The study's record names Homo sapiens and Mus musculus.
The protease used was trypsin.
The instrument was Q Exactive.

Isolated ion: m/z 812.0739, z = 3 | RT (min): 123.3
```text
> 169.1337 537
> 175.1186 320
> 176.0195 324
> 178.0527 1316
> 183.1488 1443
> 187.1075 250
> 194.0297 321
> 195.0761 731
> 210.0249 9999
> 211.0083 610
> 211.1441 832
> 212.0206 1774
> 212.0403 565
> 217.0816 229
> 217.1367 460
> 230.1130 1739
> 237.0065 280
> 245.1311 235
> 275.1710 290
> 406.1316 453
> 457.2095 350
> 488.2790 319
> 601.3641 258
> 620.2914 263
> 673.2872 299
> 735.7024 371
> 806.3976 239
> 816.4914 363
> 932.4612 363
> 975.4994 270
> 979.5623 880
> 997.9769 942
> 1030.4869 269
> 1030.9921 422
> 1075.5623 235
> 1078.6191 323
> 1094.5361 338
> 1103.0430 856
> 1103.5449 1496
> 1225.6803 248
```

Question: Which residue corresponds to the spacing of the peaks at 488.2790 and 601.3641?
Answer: It works out to 113.0851, which fits leucine or isoleucine (L/I) (residue mass 113.0841).

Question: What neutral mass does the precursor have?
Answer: 2433.200 Da, the result of (m/z minus 1.00728) times 3.

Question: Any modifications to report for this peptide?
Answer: None to report.

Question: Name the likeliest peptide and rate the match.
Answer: TQPIMDTDGSYFVYSKLNVQK
Confidence: 0.99

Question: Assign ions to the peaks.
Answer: 230.1130: b2; 275.1710: y2; 457.2095: int. PIMD; 488.2790: y4; 601.3641: y5; 673.2872: int. PIMDTD; 735.7024: y19+++; 806.3976: prec-NH3+++; 816.4914: y7; 932.4612: y16++; 979.5623: y8; 997.9769: y17++; 1030.9921: b18++; 1078.6191: y9; 1094.5361: y19-NH3++; 1103.0430: y19++; 1103.5449: y19++ isotope; 1225.6803: y10